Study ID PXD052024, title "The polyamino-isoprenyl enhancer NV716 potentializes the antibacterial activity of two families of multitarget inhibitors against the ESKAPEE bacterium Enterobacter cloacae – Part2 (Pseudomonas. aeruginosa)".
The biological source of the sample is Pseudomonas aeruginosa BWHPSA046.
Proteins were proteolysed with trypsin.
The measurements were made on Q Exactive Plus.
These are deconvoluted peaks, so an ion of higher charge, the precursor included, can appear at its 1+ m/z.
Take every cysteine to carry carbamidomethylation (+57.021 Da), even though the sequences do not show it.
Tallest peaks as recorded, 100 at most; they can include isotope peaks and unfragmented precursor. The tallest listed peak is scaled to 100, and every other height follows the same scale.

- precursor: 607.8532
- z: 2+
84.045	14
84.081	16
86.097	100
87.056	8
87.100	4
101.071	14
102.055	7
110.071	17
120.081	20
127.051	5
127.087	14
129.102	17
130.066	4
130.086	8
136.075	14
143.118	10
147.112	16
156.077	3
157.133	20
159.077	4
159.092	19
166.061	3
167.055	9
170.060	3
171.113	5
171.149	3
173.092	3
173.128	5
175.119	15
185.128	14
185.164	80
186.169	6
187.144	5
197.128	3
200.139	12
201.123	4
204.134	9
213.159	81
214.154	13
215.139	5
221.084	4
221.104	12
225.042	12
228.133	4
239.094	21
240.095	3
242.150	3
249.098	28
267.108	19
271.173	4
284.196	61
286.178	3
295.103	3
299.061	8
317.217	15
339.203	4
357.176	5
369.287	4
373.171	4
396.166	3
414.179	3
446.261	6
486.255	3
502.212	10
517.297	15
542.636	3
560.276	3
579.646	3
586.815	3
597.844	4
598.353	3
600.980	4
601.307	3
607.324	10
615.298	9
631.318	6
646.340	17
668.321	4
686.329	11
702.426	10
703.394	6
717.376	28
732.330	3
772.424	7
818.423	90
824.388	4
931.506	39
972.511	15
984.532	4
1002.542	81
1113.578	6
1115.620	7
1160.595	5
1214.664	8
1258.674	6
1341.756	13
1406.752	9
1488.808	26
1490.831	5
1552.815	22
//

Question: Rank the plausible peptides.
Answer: VLAITAEAEIGK (almost certain, 99%)

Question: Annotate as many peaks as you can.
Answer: imm(E-H2O) at 84.045 | imm(K-NH3) at 84.081 | imm(L/I) at 86.097 | imm(L/I) iso1 at 87.100 | imm(E) at 102.055 | y1-H2O+ at 129.102 | y1-NH3+ at 130.086 | internal IG-CO at 143.118 | y1+ at 147.112 | internal LA-CO at 157.133 | internal IG at 171.113 | internal TA at 173.092 | internal LA at 185.128 | a2+ at 185.164 | a2+ iso1 at 186.169 | internal IT-CO at 187.144 | internal IT-H2O at 197.128 | y2+ at 204.134 | b2+ at 213.159 | internal IT at 215.139 | b3+ at 284.196 | internal AIT at 286.178 | y3+ at 317.217 | internal TAEA at 373.171 | y4+ at 446.261 | y5+ at 517.297 | y6+ at 646.340 | y7+ at 717.376 | y8+ at 818.423 | y9+ at 931.506 | y10-H2O+ at 984.532 | y10+ at 1002.542 | y11+ at 1115.620

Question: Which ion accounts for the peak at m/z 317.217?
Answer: m/z 317.217 is identified as y3+, representing the last 3 residues (IGK), charge 1+.

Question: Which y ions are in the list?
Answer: y1, y2, y3, y4, y5, y6, y7, y8, y9, y10 and y11.

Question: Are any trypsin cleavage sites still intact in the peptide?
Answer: No site was missed.

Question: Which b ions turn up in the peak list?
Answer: b2 and b3.